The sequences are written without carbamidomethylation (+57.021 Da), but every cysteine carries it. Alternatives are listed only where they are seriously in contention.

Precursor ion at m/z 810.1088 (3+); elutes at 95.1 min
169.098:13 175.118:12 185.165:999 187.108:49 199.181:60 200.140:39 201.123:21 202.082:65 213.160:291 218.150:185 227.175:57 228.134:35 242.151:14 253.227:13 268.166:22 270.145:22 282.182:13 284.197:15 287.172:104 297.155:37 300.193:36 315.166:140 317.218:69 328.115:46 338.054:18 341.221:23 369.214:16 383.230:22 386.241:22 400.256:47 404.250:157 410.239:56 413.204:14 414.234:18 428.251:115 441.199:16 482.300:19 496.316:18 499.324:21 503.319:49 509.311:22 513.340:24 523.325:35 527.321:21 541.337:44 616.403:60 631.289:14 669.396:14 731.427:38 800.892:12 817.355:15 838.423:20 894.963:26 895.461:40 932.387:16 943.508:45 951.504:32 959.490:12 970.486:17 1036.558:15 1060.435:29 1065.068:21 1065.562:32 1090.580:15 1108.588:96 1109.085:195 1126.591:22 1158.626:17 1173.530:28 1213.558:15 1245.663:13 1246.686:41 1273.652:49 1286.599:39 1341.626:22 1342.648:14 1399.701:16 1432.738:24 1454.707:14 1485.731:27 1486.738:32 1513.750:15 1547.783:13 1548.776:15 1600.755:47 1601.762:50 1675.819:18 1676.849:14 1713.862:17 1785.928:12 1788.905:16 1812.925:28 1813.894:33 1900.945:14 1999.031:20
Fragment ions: [(185.17, "a2"), (213.16, "b2"), (1109.09, "y21++ iso1"), (218.15, "y2"), (404.25, "y4"), (315.17, "int. SGGL"), (1108.59, "y21++"), (317.22, "y3"), (202.08, "int. SGG"), (199.18, "int. LL-CO"), (616.40, "y6"), (227.18, "int. LL"), (503.32, "y5"), (187.11, "int. VS"), (328.12, "int. PDD"), (943.51, "y9"), (1246.69, "y11"), (895.46, "y16++ iso1"), (200.14, "y2-H2O"), (731.43, "y7"), (300.19, "b3"), (228.13, "int. GGL"), (951.50, "y17++"), (1065.56, "y20++ iso1"), (1812.93, "b17"), (894.96, "y16++"), (1432.74, "y13"), (341.22, "int. GGLL"), (509.31, "b6-H2O"), (386.24, "y4-H2O"), (527.32, "b6"), (201.12, "y2-NH3"), (1065.07, "y20++"), (499.32, "a6"), (838.42, "y15++"), (414.23, "b5"), (1675.82, "y15"), (1788.91, "y16"), (441.20, "int. PDDI"), (1036.56, "y19++"), (284.20, "int. GLL"), (1090.58, "y10"), (1548.78, "y14 iso1"), (242.15, "int. LQ"), (169.10, "int. VS-H2O"), (1547.78, "y14"), (282.18, "b3-H2O")]
Best hit: LVSGGLLLQDADRFPDDIVSVAK
Confidence: 99%
Competing matches: none in contention
Mods: none; Formula: C108H178N28O35; Calculated mass: 2427.3009 Da; Error: +1.5 ppm; Share of listed intensity explained: 72%; Bond coverage: 18 of 22; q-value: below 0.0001; Measured neutral mass: 2427.305 Da; Order not shown by the fragments: L1-V2, A11-D12, P15-D16, A22-K23

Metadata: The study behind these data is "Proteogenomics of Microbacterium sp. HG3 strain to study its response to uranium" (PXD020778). Derived from Microbacterium sp. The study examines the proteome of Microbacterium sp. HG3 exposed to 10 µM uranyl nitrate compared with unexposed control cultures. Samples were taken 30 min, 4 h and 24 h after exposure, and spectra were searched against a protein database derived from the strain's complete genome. The sample: strain: HG3. Digestion of the proteins employed trypsin. Instrument of acquisition: Q Exactive HF.